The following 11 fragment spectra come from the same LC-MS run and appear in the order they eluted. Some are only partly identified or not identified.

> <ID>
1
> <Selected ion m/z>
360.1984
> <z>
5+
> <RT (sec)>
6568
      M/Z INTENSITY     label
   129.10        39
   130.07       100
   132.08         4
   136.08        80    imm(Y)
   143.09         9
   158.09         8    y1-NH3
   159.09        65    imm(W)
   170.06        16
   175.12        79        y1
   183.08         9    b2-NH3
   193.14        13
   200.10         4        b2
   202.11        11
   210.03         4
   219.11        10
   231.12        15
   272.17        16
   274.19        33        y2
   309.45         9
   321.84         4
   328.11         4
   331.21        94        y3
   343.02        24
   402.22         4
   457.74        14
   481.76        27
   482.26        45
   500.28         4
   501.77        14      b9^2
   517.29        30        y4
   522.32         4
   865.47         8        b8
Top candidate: AQGFKHPVHLYWGVR picked at isotope +2
Probability correct: 99%
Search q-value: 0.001

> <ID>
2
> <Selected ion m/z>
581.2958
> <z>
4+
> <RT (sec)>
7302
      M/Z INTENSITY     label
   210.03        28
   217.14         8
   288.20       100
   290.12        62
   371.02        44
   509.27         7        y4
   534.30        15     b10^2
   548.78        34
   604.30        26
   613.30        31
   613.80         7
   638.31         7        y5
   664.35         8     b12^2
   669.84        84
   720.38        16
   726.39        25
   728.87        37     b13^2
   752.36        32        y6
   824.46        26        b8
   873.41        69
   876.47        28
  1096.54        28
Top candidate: SARPELGIKDPYELNEAQYK picked at isotope +1
Probability correct: 75%
Runners-up: SARPELGIKDPYELN[Deamidated]EAQYK (confidence 15%)
The 1 Da shift has two readings: isotope or deamidation.

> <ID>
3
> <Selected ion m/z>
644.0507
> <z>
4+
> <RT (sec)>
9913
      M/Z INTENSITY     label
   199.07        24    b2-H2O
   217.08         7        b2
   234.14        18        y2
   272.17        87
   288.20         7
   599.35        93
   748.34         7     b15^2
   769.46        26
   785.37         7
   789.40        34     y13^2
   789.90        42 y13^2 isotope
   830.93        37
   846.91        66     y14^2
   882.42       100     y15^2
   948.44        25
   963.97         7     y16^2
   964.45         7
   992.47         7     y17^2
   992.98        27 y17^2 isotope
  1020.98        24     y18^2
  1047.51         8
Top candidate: ESISN[Deamidated]GGYADGSLDKFYTRFESK picked at isotope +1
Probability correct: 90%

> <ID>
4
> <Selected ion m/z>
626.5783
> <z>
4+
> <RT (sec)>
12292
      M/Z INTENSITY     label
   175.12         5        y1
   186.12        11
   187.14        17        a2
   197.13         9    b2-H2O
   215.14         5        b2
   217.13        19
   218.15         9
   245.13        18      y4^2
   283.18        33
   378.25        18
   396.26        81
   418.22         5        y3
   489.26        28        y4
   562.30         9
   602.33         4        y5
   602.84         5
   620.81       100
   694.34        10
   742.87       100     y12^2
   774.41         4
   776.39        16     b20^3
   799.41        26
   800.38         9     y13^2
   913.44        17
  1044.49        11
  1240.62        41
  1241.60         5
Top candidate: TIKPLFTTDFSREYAEIAWGR picked at isotope +2
Probability correct: 90%
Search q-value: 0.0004

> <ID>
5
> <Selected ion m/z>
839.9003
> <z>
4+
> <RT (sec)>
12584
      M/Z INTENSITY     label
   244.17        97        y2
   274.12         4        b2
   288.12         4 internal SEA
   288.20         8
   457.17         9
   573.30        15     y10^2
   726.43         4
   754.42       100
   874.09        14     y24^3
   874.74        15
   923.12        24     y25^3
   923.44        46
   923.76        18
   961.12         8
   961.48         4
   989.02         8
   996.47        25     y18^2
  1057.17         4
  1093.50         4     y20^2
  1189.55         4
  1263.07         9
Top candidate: WSEALFGYTIGHPDGDLSFDERDSAPFVPK picked at isotope +3
Probability correct: 60%

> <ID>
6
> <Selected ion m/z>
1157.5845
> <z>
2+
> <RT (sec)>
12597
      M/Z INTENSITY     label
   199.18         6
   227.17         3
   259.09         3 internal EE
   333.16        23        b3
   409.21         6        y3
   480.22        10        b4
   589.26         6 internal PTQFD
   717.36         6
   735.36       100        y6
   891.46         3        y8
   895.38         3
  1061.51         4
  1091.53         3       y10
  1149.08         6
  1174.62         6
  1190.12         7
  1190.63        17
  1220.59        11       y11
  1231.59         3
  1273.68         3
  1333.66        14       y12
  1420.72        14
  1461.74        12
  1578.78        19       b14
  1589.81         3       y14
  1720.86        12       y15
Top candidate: FNAFIMQKLEEAGVPTQFDK picked at isotope +1
Probability correct: 99%
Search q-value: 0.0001

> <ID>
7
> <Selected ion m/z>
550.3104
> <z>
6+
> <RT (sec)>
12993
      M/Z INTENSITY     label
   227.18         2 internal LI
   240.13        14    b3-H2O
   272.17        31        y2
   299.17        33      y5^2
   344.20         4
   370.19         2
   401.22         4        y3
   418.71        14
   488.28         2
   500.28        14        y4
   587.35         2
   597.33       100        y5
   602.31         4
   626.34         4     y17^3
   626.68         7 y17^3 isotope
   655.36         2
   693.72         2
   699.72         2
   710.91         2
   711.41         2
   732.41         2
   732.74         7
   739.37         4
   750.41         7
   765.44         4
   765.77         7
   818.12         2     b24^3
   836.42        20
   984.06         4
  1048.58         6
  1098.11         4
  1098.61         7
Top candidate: GTVVELDHLAAAIKDKHLIGAAIDVFPVEPR picked at isotope +2
Probability correct: 60%

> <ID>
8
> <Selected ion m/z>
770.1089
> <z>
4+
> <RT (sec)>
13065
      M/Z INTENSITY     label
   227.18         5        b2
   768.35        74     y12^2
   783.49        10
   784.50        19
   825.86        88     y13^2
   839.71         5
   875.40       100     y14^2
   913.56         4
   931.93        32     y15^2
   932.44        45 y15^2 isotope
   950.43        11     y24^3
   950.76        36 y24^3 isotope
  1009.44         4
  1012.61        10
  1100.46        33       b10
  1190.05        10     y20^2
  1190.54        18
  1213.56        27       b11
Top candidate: LLAMMHGADC[Carbamidomethyl]LLVDGTLWEDDEMQRR picked at isotope +2
Probability correct: 90%
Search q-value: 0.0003

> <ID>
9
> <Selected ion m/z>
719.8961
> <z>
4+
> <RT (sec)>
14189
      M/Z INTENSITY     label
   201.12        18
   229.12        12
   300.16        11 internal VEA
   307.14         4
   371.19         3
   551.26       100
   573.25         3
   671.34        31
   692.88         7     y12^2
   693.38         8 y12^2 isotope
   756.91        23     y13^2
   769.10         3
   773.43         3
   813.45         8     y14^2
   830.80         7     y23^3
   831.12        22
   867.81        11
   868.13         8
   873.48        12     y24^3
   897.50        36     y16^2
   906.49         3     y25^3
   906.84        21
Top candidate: SAVQSVGPKDLPALQEQVEAIIAEARR picked at isotope +1
Probability correct: 90%
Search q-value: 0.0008

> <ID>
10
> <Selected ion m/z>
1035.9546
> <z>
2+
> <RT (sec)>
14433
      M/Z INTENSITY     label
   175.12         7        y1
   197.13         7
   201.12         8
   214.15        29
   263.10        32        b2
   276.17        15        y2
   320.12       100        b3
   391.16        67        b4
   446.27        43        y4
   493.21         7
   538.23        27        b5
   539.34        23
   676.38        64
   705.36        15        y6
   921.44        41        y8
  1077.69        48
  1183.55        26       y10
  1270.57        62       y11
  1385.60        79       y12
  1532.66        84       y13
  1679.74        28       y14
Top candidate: DFGAFFDSFDSEC[Carbamidomethyl]VGITR picked at isotope +1
Probability correct: 99%
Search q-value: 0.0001

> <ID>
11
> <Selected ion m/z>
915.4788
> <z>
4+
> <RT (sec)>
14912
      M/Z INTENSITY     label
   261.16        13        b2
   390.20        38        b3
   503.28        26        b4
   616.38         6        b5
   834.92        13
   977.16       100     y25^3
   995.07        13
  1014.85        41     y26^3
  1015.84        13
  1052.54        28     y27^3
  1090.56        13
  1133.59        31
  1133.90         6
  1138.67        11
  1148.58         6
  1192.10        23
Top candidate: IFELILPEPNRGDFEELPDYLREGLTVHFAK picked at isotope +1
Probability correct: 55%

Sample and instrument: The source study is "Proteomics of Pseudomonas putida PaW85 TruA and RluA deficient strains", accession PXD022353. Source species: Pseudomonas putida KT2440. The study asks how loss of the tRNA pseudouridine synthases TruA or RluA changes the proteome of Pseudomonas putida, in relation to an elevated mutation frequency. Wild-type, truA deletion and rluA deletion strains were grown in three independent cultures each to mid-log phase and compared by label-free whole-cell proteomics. Experimental condition: strain: PaW85 (KT2440 isogenic); material: whole cells; genotype: rluA deletion; medium: M9 glucose + casamino acids; time: mid-log phase. Digestion was done with trypsin. Acquisition instrument: LTQ Orbitrap XL.